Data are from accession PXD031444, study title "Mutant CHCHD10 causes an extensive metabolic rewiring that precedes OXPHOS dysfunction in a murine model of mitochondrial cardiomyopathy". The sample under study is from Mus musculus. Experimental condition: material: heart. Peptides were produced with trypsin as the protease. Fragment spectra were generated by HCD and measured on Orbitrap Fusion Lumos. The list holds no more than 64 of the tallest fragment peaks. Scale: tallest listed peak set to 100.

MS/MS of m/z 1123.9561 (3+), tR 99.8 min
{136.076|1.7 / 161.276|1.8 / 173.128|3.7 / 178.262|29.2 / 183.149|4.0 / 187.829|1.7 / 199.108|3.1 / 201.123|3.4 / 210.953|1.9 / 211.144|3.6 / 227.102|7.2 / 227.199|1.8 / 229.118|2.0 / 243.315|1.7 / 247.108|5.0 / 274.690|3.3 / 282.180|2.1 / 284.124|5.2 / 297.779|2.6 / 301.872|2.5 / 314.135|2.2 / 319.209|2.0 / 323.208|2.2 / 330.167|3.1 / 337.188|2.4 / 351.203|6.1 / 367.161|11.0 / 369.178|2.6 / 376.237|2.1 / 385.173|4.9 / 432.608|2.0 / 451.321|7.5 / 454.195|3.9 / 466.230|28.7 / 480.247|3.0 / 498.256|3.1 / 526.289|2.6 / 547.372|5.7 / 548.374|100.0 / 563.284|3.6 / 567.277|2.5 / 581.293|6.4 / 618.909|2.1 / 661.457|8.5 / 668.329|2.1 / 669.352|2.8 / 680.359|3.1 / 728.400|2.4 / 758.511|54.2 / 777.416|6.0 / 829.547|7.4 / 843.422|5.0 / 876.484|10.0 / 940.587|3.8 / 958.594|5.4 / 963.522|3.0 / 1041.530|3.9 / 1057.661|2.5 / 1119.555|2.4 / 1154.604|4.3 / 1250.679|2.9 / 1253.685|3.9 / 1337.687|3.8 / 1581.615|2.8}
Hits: {"YTLPPGVDPTLVSSSLSPEGTLTVEAPLPK[TMTpro]": "90%"}
Theoretical neutral mass: 3368.8291 Da
Precursor mass error: +5.1 ppm
Explained intensity: 71%
Protein: Heat shock protein beta-1 (Hspb1, P14602)
Location: 146-175
Taxon: Mus musculus
Labelled peaks:
m/z 451.321: y1
m/z 548.374: y2
m/z 274.690: y2 2+
m/z 661.457: y3
m/z 758.511: y4
m/z 829.547: y5
m/z 958.594: y6
m/z 1057.661: y7
m/z 728.400: b7
m/z 843.422: b8
m/z 1041.530: b10
m/z 1154.604: b11
m/z 1253.685: b12
m/z 940.587: y6-H2O
m/z 247.108: b2-H2O
m/z 173.128: int SL-CO
m/z 183.149: int LP-CO
m/z 199.108: int PT
m/z 201.123: int SL
m/z 211.144: int LP
m/z 227.102: int PE
m/z 229.118: int VE
m/z 282.180: int APL
m/z 284.124: int PEG
m/z 314.135: int DPT
m/z 330.167: int TVE
m/z 351.203: int PPGV
m/z 369.178: int PGVD
m/z 385.173: int PEGT
m/z 466.230: int PPGVD
m/z 498.256: int PEGTL
m/z 563.284: int PPGVDP
m/z 567.277: int PGVDPT
m/z 136.076: imm Y